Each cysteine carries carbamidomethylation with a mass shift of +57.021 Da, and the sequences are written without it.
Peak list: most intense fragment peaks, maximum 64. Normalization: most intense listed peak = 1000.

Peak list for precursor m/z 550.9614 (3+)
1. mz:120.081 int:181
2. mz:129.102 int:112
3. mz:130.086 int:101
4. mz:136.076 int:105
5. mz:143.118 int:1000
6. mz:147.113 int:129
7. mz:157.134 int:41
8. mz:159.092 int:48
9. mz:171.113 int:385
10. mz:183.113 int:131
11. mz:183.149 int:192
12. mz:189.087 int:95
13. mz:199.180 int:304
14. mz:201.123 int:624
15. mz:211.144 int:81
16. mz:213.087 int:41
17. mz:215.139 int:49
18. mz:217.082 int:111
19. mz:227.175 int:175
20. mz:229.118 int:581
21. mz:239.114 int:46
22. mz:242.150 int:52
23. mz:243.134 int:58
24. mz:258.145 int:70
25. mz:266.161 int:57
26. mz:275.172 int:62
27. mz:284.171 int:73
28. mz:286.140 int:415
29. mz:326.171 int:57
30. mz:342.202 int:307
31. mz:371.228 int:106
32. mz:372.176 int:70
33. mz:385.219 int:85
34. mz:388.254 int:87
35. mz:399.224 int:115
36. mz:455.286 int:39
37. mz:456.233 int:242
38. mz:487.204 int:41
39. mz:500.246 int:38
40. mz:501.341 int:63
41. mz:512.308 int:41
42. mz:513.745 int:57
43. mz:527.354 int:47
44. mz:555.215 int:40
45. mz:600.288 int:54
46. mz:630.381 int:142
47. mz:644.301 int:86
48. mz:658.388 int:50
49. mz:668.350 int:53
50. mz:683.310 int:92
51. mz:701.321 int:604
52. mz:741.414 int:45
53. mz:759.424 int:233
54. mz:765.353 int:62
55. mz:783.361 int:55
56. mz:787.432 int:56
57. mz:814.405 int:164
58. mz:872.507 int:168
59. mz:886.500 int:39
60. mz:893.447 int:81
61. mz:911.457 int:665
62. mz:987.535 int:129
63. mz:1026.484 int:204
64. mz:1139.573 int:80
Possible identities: {"GLDIILDPLGGSDTHK": "very strong, 99%"}
Formula: C72H119N19O25 | Monoisotopic mass: 1649.8625 Da | Precursor error: -0.0 ppm | Matched intensity: 78% | Cleavages seen: 13 of 15 | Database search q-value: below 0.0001 | Stretches of unproven order: G1-L2, G11-S12
Explained peaks: y1 (147.113); y2 (284.171); y3 (385.219); y4 (500.246); y6 (644.301); y7 (701.321); y8 (814.405); y9 (911.457); y9^2 (456.233); y10 (1026.484); y10^2 (513.745); y11 (1139.573); b2 (171.113); b3 (286.140); b4 (399.224); b5 (512.308); y1-18 (129.102); y1-17 (130.086); y2-18 (266.161); y7-18 (683.310); y9-18 (893.447); a2 (143.118); a3 (258.145); a4 (371.228); internal PL-28 (183.149); internal DT-28 (189.087); internal II-28 (199.180); internal LD-28 (201.123); internal PL (211.144); internal DP (213.087); internal DT (217.082); internal II (227.175); internal LD (229.118); internal TH (239.114); internal LDP (326.171); internal LDI (342.202); internal LDII (455.286)

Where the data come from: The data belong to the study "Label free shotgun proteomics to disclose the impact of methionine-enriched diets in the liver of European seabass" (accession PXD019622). Sample source (organism): Dicentrarchus labrax. Sample details: material: liver; time: 85 days of feeding. Cleavage enzyme: trypsin. Which instrument? Q Exactive.